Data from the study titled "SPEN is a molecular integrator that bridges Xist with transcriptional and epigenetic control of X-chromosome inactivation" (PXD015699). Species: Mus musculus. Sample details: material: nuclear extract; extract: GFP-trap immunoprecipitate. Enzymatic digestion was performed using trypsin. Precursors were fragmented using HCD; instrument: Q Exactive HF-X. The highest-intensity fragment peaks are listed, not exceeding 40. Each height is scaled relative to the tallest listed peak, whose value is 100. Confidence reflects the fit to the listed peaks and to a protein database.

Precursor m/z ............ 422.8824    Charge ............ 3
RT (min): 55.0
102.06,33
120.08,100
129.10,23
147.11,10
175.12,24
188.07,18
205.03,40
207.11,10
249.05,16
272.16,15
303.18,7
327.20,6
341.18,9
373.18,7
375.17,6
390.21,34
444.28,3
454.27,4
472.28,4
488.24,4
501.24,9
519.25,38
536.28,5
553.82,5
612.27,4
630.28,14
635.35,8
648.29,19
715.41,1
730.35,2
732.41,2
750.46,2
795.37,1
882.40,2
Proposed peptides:
1) TGLLSFEESQR: 0.99
Modifications: none
Formula: C54H87N15O20
Theoretical neutral mass: 1265.6252 Da
Bonds covered: 8 of 10
Protein: Large subunit GTPase 1 homolog (Lsg1, Q3UM18)
Taxon: Mus musculus
Neutral mass: 1265.625 Da
Order not shown by the fragments: T1-L3
Identified fragments: y1 = 175.12, y2 = 303.18, y3 = 390.21, y4 = 519.25, y5 = 648.29, y6 = 795.37, y7 = 882.40, b3 = 272.16, b5 = 472.28, y3-NH3 = 373.18, y4-H2O = 501.24, y5-H2O = 630.28, b5-H2O = 454.27, a5 = 444.28, immonium E = 102.06, immonium F = 120.08